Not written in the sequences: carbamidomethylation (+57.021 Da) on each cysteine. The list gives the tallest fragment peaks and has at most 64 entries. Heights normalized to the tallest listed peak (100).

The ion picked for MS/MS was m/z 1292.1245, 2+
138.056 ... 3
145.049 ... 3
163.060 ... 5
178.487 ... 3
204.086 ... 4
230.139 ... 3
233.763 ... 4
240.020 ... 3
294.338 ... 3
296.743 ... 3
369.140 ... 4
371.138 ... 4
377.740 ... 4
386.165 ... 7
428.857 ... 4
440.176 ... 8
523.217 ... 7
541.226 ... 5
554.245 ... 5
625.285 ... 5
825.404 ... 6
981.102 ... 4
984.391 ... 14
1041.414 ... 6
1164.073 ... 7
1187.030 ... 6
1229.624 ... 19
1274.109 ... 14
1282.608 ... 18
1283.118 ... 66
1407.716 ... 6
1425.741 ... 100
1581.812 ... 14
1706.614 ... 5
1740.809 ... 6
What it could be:
#1 QEQATEENAGVPVGPHLSLAYEDK selected as M+1 (confidence 90%)
PTMs: none; Cleavages seen: 7 of 23; Taxon: Homo sapiens; Residues whose order the peaks leave open: Q1-Q3, A4-A9, G10-V11, P12-V13, G14-L17, S18-L19, Y21-K24
Fragment annotation: 1425.741: y13, 1283.118: p-NH3²⁺, 1229.624: y11, 1282.608: p-H2O²⁺, 1581.812: y15, 984.391: b9-NH3, 440.176: b4-NH3, 386.165: b3, 825.404: y7, 1041.414: b10-NH3, 1740.809: b17-NH3, 1407.716: y13-H2O, 554.245: y4, 541.226: b5-NH3, 625.285: y5, 369.140: b3-NH3

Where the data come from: Sample source (organism): Homo sapiens. The digestion used trypsin. Note that fragmentation was by HCD.